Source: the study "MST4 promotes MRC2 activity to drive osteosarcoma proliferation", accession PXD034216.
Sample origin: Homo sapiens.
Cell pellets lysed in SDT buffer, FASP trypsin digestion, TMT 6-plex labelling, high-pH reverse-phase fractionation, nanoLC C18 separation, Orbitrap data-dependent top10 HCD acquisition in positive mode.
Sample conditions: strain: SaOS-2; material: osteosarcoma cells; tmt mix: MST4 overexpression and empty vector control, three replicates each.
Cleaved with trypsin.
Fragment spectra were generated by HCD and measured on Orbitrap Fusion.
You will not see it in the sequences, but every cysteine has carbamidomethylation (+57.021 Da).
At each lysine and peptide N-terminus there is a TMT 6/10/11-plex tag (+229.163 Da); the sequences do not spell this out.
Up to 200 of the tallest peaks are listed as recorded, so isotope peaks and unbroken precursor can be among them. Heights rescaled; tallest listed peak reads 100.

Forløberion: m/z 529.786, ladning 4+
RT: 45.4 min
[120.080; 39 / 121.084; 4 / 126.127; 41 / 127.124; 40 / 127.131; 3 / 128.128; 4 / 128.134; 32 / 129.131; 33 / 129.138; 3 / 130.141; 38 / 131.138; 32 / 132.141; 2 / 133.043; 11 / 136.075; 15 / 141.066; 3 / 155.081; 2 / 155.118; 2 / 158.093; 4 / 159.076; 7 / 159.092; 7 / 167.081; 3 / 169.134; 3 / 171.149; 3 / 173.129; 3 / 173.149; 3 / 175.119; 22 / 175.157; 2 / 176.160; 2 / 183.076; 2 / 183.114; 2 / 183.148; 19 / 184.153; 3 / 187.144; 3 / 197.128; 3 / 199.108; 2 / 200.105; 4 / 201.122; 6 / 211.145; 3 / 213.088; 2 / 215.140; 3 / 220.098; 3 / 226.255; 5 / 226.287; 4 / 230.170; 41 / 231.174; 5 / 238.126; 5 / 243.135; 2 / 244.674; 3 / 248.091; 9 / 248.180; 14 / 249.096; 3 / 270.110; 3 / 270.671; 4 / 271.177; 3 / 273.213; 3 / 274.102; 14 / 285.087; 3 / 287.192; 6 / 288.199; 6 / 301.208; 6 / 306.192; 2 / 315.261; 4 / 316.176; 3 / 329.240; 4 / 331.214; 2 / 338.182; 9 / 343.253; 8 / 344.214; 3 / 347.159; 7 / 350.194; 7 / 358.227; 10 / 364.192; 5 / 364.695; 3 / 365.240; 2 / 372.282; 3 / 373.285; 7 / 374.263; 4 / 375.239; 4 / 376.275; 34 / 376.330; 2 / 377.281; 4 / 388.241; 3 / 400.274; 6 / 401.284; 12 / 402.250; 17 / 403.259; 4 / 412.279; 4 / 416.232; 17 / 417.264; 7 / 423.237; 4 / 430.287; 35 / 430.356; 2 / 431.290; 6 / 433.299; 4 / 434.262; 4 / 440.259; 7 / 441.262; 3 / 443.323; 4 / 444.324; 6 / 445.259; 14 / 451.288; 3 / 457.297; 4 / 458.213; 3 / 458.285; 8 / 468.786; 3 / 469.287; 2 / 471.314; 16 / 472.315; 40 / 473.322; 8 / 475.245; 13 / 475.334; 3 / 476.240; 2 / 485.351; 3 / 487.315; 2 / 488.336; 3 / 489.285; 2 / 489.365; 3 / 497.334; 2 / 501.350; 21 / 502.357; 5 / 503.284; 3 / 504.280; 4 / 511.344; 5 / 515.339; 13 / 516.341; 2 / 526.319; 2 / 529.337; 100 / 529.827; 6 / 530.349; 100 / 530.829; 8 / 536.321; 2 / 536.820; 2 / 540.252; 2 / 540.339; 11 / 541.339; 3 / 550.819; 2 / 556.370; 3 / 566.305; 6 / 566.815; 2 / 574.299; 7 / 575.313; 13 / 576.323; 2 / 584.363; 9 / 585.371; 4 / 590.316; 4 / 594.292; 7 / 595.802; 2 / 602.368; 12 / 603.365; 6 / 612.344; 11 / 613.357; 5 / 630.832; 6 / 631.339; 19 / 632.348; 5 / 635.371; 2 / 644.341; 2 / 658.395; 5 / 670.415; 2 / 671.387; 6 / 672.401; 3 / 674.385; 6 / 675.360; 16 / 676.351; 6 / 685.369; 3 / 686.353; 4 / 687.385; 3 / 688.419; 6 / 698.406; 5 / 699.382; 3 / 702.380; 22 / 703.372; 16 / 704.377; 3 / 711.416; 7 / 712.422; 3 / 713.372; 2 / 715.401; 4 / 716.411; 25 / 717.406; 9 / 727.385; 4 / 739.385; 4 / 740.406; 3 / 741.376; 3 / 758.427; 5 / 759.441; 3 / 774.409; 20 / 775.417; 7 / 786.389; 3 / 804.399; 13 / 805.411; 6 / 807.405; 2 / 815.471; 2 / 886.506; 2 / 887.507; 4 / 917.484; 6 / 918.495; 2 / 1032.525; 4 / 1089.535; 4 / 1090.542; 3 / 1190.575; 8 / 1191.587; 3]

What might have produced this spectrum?
ATISNPITGDLETVHYR - firm

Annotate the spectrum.
175.119 (y1 +R), 338.182 (y2 +Y), 475.245 (y3 +H), 238.126 (y3^2), 574.299 (y4 +V), 675.360 (y5 +T), 804.399 (y6 +E), 917.484 (y7 +L), 1032.525 (y8 +D), 1089.535 (y9 +G), 1190.575 (y10 +T), 595.802 (y10^2), 301.208 (b1 +A), 402.250 (b2 +T), 515.339 (b3 +I), 602.368 (b4 +S), 716.411 (b5 +N), 158.093 (y1-NH3), 458.213 (y3-NH3), 786.389 (y6-H2O), 497.334 (b3-H2O), 584.363 (b4-H2O), 698.406 (b5-H2O), 699.382 (b5-NH3), 273.213 (a1), 374.263 (a2), 688.419 (a5), 274.102 (internal TGD), 136.075 (immonium Y), 230.170 (intact tag), 126.127 (tag reporter), 127.124 (tag reporter), 127.131 (tag reporter), 128.128 (tag reporter), 128.134 (tag reporter), 129.131 (tag reporter), 129.138 (tag reporter), 130.141 (tag reporter), 131.138 (tag reporter), 132.141 (tag reporter iso1), 231.174 (intact tag iso1), 516.341 (b3 iso1), 585.371 (b4-H2O iso1), 918.495 (y7 iso1), 1090.542 (y9 iso1), 1191.587 (y10 iso1)

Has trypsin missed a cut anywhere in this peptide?
Zero.

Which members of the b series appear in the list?
b1, b2, b3, b4 and b5.

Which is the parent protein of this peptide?
Prolyl 4-hydroxylase subunit alpha-1 (P4HA1, P13674), residues 363 to 379.

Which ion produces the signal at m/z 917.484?
That peak, m/z 917.484, is y7: the last 7 residues (LETVHYR), charge 1+.